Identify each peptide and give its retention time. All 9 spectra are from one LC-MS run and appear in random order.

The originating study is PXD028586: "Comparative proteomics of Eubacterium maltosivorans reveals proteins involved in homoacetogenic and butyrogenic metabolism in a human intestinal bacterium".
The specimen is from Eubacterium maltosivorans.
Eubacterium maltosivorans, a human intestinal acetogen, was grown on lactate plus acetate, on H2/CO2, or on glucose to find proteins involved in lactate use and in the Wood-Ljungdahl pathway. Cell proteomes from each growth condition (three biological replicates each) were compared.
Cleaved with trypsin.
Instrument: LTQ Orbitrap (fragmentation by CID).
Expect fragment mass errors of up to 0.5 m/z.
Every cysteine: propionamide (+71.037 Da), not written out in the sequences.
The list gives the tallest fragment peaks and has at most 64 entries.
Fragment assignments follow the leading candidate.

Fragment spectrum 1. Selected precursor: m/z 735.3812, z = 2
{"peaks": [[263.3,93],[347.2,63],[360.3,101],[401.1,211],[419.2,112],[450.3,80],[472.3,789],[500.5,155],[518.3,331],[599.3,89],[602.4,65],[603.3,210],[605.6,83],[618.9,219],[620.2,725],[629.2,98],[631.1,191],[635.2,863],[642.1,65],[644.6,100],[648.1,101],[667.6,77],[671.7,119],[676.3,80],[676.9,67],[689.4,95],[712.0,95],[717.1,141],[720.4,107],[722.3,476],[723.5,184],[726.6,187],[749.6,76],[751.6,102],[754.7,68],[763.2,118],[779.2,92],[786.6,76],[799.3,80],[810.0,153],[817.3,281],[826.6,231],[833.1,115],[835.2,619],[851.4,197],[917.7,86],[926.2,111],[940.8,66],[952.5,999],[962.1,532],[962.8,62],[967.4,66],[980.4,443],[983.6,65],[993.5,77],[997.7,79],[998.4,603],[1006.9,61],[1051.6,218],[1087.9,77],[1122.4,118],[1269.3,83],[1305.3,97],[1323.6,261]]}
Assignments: 472.3 [y4] | 635.2 [y5] | 722.3 [y6] | 851.4 [y7] | 952.5 [y8] | 1051.6 [y9] | 1122.4 [y10] | 419.2 [b4] | 518.3 [b5] | 835.2 [b8] | 998.4 [b9] | 1323.6 [b12] | 401.1 [b4-H2O] | 817.3 [b8-H2O] | 980.4 [b9-H2O] | 720.4 [a7] | 726.6 [precursor-H2O++]
Best hit: SLFAVTESYPDLK (99%)
Retention time: 102.0 min

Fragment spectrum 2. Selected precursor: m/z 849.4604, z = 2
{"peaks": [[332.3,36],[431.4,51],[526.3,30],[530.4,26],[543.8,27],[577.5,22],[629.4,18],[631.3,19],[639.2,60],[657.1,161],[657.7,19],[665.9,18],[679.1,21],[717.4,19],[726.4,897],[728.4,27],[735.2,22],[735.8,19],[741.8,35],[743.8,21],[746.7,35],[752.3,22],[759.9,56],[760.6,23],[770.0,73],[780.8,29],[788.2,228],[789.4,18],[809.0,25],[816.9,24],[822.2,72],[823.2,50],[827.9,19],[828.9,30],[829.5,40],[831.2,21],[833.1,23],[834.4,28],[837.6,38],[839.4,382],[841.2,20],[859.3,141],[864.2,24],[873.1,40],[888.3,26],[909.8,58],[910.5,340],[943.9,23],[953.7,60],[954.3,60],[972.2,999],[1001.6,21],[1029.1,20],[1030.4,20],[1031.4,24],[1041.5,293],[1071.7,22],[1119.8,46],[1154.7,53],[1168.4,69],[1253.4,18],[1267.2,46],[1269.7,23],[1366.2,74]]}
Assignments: 726.4 [y7] | 839.4 [y8] | 910.5 [y9] | 1041.5 [y10] | 1154.7 [y11] | 1269.7 [y12] | 657.1 [b6] | 788.2 [b7] | 859.3 [b8] | 972.2 [b9] | 1168.4 [b11] | 639.2 [b6-H2O] | 954.3 [b9-H2O] | 831.2 [a8] | 789.4 [b7 isotope]
Best hit: EVAEDIMAIPVVVGQK (99%)
Retention time: 109.9 min

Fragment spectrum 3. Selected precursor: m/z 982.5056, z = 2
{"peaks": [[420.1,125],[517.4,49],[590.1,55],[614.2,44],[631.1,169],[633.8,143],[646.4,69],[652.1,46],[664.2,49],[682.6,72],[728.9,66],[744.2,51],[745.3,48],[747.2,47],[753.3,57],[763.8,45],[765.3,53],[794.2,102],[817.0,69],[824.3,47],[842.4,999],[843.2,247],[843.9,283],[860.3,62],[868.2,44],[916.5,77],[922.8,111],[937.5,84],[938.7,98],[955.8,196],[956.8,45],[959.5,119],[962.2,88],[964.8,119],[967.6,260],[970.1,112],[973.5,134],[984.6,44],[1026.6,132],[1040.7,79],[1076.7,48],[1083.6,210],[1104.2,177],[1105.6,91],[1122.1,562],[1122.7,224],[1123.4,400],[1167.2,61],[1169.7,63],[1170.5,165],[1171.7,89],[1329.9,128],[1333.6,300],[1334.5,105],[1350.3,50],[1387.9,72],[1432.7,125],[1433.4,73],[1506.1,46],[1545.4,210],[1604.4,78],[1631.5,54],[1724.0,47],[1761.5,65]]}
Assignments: 420.1 [y4] | 646.4 [y6] | 842.4 [y8] | 1026.6 [y10] | 1083.6 [y11] | 1170.5 [y12] | 1333.6 [y13] | 1432.7 [y14] | 860.3 [y17++] | 631.1 [b6] | 794.2 [b7] | 1122.1 [b11] | 937.5 [y9-H2O] | 614.2 [b6-NH3] | 973.5 [precursor-H2O++] | 1171.7 [y12 isotope] | 1334.5 [y13 isotope]
Best hit: MLDGDVYSGAIPVLLSEGK (99%)
Retention time: 116.2 min

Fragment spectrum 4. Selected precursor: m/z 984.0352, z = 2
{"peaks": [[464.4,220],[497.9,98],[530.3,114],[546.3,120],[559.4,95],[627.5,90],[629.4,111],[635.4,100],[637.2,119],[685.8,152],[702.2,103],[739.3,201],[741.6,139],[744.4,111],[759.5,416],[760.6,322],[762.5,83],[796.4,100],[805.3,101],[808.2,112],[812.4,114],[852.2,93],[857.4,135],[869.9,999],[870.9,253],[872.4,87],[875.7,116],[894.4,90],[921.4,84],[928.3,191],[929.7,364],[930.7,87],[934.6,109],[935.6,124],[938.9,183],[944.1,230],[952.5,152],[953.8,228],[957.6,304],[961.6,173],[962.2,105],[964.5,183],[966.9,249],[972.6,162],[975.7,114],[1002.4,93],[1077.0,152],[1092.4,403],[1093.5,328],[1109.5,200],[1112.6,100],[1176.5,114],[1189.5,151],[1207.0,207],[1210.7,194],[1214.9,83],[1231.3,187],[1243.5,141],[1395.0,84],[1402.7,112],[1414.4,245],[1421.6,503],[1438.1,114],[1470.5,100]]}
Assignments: 546.3 [y5] | 702.2 [y6] | 759.5 [y7] | 872.4 [y8] | 929.7 [y9] | 1092.4 [y10] | 869.9 [y16++] | 934.6 [y17++] | 762.5 [b7] | 875.7 [b8] | 1421.6 [b13] | 744.4 [b7-H2O] | 857.4 [b8-H2O] | 930.7 [y9 isotope] | 1093.5 [y10 isotope]
Best hit: VEVGLTYIYGIGRPTSNK (99%)
Retention time: 100.4 min

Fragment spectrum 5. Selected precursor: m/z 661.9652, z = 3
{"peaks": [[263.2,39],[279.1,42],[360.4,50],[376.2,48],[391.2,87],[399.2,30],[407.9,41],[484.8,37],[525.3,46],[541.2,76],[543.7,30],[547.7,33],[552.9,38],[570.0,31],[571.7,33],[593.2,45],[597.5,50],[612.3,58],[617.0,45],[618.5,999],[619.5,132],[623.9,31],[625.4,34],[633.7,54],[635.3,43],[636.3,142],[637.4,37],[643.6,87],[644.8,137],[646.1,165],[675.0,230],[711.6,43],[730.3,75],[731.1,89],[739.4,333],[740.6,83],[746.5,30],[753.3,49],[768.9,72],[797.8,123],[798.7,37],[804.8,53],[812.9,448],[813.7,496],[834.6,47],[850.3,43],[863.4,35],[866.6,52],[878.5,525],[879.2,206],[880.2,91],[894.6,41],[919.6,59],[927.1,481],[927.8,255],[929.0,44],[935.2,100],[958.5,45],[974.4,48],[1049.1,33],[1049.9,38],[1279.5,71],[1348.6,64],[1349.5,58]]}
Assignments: 391.2 [y3] | 834.6 [y7] | 525.3 [y9++] | 1348.6 [y12] | 675.0 [y12++] | 739.4 [y13++] | 812.9 [y14++] | 878.5 [y15++] | 927.1 [y16++] | 618.5 [y16+++] | 636.3 [b5] | 1279.5 [b11] | 919.6 [b16++] | 731.1 [b13-H2O++ or y13-NH3++] | 637.4 [b5 isotope] | 1349.5 [y12 isotope]
Best hit: MPMFEPSDSQEAKDMLK (99%)
Retention time: 89.9 min

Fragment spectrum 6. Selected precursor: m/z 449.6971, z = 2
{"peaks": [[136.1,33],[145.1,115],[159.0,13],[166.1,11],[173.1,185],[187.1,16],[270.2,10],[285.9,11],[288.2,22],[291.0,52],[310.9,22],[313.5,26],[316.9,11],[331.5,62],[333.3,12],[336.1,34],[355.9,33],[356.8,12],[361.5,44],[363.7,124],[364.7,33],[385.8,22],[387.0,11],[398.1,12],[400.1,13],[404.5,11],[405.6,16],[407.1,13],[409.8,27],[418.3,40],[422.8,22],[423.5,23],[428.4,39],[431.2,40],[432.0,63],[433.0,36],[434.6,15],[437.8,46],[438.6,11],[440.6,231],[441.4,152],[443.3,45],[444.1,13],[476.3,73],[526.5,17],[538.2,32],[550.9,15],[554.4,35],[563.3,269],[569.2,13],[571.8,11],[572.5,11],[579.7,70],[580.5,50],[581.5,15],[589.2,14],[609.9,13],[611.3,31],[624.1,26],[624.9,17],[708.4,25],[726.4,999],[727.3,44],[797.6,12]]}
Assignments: 476.3 [y4] | 563.3 [y5] | 726.4 [y6] | 363.7 [y6++] | 173.1 [b2] | 336.1 [b3] | 538.2 [b5] | 708.4 [y6-H2O] | 145.1 [a2] | 440.6 [precursor-H2O++] | 136.1 [immonium Y] | 727.3 [y6 isotope]
Best hit: TAYSDGER (99%)
Retention time: 7.0 min

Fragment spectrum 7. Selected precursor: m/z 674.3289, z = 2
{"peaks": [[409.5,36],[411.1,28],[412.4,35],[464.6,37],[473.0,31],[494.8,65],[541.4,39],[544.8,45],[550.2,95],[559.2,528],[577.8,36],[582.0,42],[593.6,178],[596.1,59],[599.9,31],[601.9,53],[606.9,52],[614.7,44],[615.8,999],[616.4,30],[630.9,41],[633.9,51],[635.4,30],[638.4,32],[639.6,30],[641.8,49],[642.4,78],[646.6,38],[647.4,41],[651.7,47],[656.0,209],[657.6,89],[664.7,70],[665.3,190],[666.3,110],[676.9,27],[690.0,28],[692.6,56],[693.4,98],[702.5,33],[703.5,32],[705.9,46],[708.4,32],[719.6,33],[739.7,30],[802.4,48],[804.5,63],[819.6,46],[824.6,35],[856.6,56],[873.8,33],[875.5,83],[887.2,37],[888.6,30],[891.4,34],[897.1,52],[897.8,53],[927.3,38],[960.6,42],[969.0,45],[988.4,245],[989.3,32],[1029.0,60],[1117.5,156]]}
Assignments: 615.8 [y6] | 804.5 [b8] | 875.5 [b9] | 988.4 [b10] | 1117.5 [b11] | 559.2 [b11++ or y11-H2O++] | 665.3 [precursor-H2O++] | 989.3 [b10 isotope]
Best hit: RGDGAEM[Oxidation]AAIELV (90%)
Retention time: 78.2 min

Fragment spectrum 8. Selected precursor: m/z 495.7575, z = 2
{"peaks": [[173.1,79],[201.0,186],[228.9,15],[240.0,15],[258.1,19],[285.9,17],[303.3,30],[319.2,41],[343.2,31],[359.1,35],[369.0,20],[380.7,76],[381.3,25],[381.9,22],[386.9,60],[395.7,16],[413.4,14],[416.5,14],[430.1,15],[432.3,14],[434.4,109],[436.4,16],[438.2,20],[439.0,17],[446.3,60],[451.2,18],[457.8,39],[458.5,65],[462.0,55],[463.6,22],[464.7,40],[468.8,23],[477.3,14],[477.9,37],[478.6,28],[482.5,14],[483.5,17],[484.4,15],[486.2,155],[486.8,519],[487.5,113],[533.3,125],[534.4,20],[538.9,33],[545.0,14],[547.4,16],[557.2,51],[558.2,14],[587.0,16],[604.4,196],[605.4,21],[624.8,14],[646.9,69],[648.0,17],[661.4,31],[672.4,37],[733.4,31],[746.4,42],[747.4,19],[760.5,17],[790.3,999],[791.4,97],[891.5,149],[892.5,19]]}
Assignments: 319.2 [y3] | 434.4 [y4] | 533.3 [y5] | 604.4 [y6] | 733.4 [y7] | 790.3 [y8] | 891.5 [y9] | 446.3 [y9++] | 201.0 [b2] | 557.2 [b6] | 672.4 [b7] | 173.1 [a2] | 359.1 [a4] | 486.8 [precursor-H2O++] | 534.4 [y5 isotope] | 558.2 [b6 isotope] | 605.4 [y6 isotope] | 791.4 [y8 isotope] | 892.5 [y9 isotope]
Best hit: VTGEAVDTAK (99%)
Retention time: 7.3 min

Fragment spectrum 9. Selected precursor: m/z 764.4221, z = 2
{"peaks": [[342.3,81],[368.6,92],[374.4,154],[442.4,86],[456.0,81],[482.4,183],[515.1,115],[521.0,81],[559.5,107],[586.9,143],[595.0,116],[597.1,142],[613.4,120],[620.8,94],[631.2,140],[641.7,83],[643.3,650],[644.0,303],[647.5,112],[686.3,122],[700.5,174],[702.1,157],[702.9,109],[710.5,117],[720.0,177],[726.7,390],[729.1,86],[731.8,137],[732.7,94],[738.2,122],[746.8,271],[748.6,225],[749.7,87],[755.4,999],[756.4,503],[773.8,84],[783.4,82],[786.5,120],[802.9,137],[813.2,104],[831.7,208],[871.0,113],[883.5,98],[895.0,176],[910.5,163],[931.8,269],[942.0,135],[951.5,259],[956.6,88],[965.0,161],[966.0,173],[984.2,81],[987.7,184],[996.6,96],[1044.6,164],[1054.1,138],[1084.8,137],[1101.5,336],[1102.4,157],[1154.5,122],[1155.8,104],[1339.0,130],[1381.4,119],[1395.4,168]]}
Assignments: 374.4 [y3] | 931.8 [y8] | 1044.6 [y9] | 1101.5 [y10] | 586.9 [y11++] | 643.3 [y12++] | 726.7 [b7] | 755.4 [precursor-H2O++] | 1102.4 [y10 isotope]
Best hit: EIIAGIEEEGLKAR (99%)
Retention time: 76.2 min